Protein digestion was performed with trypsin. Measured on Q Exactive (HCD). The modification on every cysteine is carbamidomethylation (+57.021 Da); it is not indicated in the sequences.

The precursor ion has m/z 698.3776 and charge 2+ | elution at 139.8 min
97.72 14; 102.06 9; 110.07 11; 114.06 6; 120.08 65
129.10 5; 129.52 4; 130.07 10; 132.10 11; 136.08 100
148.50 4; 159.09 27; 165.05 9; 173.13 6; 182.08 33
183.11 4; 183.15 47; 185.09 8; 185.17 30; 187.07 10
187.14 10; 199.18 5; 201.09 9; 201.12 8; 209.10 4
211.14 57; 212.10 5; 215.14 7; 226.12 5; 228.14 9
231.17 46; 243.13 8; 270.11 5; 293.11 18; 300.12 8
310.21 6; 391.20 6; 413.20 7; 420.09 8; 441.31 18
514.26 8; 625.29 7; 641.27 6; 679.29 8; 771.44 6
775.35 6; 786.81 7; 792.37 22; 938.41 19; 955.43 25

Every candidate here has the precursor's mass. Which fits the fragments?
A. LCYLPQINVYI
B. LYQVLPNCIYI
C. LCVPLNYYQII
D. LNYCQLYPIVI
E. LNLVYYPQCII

(D)
Tally of matched b and y ions: 1 for A, 1 for B, 1 for C, 8 for D and 2 for E.

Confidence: 0.99
Annotation: 132.10 [y1+] | 136.08 [immonium Y] | 228.14 [b2+] | 231.17 [y2+] | 310.21 [internal-PIV] | 391.20 [b3+] | 441.31 [y4+] | 679.29 [b5+] | 775.35 [b6-NH3+] | 792.37 [b6+] | 938.41 [b7-NH3+] | 955.43 [b7+]